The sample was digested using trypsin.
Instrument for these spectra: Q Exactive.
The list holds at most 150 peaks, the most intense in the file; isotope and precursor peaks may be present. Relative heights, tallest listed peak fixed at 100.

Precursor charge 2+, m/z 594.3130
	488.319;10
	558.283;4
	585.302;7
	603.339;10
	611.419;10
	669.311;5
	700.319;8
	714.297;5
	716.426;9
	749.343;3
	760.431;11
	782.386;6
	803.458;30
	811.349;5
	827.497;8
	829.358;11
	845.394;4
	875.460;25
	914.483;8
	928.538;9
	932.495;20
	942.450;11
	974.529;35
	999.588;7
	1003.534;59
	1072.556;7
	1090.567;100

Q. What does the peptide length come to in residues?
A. Residue count: 11.

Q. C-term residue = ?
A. K, lysine.

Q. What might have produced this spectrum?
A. PSAESLDELVK
Probability: 99%

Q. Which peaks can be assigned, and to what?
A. 488.319 y_4, 585.302 p-H2O(2+), 603.339 y_5, 700.319 b_7, 716.426 y_6, 803.458 y_7, 811.349 b_8-H2O, 829.358 b_8, 914.483 y_8-H2O, 932.495 y_8, 942.450 b_9, 1003.534 y_9, 1072.556 y_10-H2O, 1090.567 y_10

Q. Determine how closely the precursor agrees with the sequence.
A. Calculated m/z: 594.3113; error: +2.8 ppm.